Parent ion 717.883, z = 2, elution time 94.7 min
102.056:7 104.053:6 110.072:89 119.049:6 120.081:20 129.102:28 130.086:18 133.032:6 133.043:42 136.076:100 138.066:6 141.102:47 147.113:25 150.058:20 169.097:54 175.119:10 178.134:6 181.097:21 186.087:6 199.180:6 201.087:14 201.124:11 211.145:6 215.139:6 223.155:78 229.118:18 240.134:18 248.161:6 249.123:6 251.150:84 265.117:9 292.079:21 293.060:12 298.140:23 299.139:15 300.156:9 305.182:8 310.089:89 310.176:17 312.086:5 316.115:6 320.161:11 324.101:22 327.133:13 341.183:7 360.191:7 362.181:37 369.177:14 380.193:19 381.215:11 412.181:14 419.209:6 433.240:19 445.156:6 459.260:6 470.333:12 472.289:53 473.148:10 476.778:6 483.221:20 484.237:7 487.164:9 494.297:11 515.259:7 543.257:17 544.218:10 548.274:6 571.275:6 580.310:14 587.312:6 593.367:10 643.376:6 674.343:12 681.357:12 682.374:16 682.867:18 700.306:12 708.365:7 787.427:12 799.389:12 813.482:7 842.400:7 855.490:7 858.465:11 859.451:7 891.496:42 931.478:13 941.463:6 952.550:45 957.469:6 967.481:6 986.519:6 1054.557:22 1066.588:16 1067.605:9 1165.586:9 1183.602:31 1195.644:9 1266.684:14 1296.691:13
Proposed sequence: APAENPYVVLAYK
Estimated confidence: 0.99
Alternative assignments: nothing close
PTMs: none | Formula: C68H103N15O19 | Calculated monoisotopic mass: 1433.7555 Da | Explained intensity: 33% | Cleavages seen: 11 of 12 | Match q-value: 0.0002 | Observed mass: 1433.751 Da | Stretches of unproven order: Y7-V8
Matched peaks: 102.06: immonium E; 129.10: y1-H2O; 130.09: y1-NH3; 136.08: immonium Y; 141.10: a2; 147.11: y1; 169.10: b2; 240.13: b3; 298.14: internal-PAE; 310.18: y2; 341.18: a4; 360.19: internal-PYV; 369.18: b4; 381.22: y3; 412.18: internal-PAEN; 459.26: internal-PYVV; 476.78: y8 2+; 483.22: b5; 494.30: y4; 593.37: y5; 682.37: y12 2+; 842.40: b8; 855.49: y7; 941.46: b9; 952.55: y8; 1054.56: b10; 1066.59: y9; 1195.64: y10; 1266.68: y11

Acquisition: Proteins were subjected to digestion with trypsin. Fragment spectra were generated by HCD and measured on Q Exactive HF.